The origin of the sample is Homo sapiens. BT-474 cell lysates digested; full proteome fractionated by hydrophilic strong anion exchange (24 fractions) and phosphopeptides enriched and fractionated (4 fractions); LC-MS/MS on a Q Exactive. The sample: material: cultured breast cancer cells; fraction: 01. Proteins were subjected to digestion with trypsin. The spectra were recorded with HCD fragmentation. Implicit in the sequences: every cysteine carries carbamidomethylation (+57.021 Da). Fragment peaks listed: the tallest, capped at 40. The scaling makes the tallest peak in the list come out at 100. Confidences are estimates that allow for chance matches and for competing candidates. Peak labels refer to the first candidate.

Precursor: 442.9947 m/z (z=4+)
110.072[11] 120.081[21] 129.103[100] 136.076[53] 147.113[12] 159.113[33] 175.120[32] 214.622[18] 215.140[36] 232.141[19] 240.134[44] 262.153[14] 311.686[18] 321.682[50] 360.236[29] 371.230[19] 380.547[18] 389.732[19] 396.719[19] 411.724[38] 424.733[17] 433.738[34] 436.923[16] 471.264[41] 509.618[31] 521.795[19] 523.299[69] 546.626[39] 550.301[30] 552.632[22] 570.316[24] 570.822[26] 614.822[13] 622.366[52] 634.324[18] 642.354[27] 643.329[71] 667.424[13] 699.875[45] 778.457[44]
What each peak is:
immonium Y	136.076
y1	175.120
a2	215.140
y2	232.141
y4^2	262.153
y5^2	311.686
y3	360.236
b3	371.230
y7^2	389.732
y8^2	471.264
y14^3	509.618
y9^2	521.795
y4	523.299
y10^2	550.301
y15^3	552.632
y11^2	614.822
y5	622.366
y12-H2O^2	634.324
y12^2	643.329
y13^2	699.875
y7	778.457
Candidates, best first:
1) IEKIGEGTYGVVYKGR (firm, 99%)
Modified residues: none | Calculated mass: 1767.9519 Da | Precursor error: -1.3 ppm | Matched intensity: 55% | Cleavages seen: 14 of 15 | Protein: Cyclin-dependent kinase 1 (CDK1, P06493) | Residues: 7-22 | Organism: Homo sapiens | Neutral mass: 1767.950 Da